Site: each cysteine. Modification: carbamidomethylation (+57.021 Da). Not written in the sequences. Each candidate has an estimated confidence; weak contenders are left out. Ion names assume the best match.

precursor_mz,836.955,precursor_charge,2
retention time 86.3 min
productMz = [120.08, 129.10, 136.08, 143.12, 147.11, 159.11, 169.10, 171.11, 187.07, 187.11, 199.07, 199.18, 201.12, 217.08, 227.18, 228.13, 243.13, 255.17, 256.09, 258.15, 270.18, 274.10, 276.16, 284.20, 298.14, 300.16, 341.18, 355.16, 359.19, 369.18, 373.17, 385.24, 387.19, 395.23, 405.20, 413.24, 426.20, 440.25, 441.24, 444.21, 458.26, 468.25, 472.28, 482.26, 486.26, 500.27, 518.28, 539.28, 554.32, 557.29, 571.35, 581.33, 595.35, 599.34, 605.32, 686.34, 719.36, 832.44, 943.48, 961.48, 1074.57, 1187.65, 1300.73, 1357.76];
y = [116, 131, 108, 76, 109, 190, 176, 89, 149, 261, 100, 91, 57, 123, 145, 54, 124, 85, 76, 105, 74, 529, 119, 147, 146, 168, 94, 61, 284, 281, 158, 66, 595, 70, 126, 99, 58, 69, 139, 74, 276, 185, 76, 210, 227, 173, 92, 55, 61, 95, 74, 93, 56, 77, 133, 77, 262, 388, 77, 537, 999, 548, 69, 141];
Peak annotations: 147.11 y1 +K | 276.16 y2 +E | 405.20 y3 +E | 518.28 y4 +L | 605.32 y5 +S | 719.36 y6 +N | 832.44 y7 +I | 961.48 y8 +E | 1074.57 y9 +L | 1187.65 y10 +L | 1300.73 y11 +L | 1357.76 y12 +G | 187.11 b2 +VS | 373.17 b4 +EG | 486.26 b5 +L | 599.34 b6 +L | 129.10 y1-H2O | 258.15 y2-H2O | 387.19 y3-H2O | 500.27 y4-H2O | 943.48 y8-H2O | 169.10 b2-H2O | 298.14 b3-H2O | 355.16 b4-H2O | 468.25 b5-H2O | 581.33 b6-H2O | 159.11 a2 | 458.26 a5 | 571.35 a6 | 143.12 GL-CO internal | 171.11 GL internal | 187.07 EG internal | 199.07 SE-H2O internal | 199.18 LL-CO internal | 201.12 SL internal | 217.08 SE internal | 227.18 LL internal | 228.13 IN internal | 243.13 LE internal | 256.09 SEG-H2O internal | 274.10 SEG internal | 284.20 GLL internal | 300.16 EGL internal | 413.24 EGLL internal | 444.21 EINS internal
First choice: VSEGLLLEINSLEEK (99%)
Chemical formula: C73H125N17O27
Intensity explained: 81%
Precursor neutral mass: 1671.895 Da
Stretches of unproven order: V1-S2

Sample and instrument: The proteins had been digested by trypsin. For these measurements the instrument was Q Exactive.